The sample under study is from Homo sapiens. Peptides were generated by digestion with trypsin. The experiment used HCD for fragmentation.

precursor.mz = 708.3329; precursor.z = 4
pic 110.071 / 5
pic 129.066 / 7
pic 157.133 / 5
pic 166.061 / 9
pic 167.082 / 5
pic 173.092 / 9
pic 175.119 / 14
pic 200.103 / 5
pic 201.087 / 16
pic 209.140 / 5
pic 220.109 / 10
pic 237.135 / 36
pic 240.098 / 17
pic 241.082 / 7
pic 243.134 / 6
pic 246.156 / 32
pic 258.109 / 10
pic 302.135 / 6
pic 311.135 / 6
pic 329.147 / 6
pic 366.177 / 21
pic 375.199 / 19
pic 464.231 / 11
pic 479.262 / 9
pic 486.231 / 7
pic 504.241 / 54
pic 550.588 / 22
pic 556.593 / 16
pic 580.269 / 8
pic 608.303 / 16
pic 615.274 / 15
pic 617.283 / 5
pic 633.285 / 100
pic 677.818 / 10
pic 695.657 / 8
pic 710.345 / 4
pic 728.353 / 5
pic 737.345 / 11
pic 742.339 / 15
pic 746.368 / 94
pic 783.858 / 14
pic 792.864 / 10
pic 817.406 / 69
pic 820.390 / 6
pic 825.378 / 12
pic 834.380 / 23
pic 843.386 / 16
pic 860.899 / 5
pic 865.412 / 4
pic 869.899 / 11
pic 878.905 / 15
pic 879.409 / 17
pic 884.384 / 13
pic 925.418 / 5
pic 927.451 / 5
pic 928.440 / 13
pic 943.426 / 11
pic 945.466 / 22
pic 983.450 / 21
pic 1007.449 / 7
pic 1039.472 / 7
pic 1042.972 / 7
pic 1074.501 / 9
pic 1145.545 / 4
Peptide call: VHELEEM(+15.99)VKDQETTAEQALEEEAR
Estimated confidence: firm
Modifications: oxidation on M7; Theoretical neutral mass: 2829.2974 Da; Precursor error: +1.8 ppm; Protein match: Rab11 family-interacting protein 4 (RAB11FIP4, Q86YS3); Neutral mass: 2829.302 Da; Order not shown by the fragments: V1-H2, K9-Q11
Fragment matches: 175.119 y1, 246.156 y2, 375.199 y3, 504.241 y4, 633.285 y5, 746.368 y6, 817.406 y7, 945.466 y8, 1074.501 y9, 1145.545 y10, 237.135 b2, 366.177 b3, 479.262 b4, 608.303 b5, 737.345 b6, 884.384 b7, 983.450 b8, 677.818 b11^2, 742.339 b12^2, 792.864 b13^2, 843.386 b14^2, 878.905 b15^2, 943.426 b16^2, 1007.449 b17^2, 1042.972 b18^2, 695.657 b18^3, 486.231 y4-H2O, 615.274 y5-H2O, 728.353 y6-H2O, 927.451 y8-H2O, 928.440 y8-NH3, 464.231 y8-H2O^2, 783.858 b13-H2O^2, 834.380 b14-H2O^2, 869.899 b15-H2O^2, 209.140 a2, 173.092 int(TA), 200.103 int(QA), 201.087 int(AE), 240.098 int(QE-H2O), 243.134 int(EL), 258.109 int(QE), 302.135 int(TAE), 311.135 int(AEQ-H2O), 329.147 int(AEQ), 110.071 Imm-H, 879.409 b15^2+i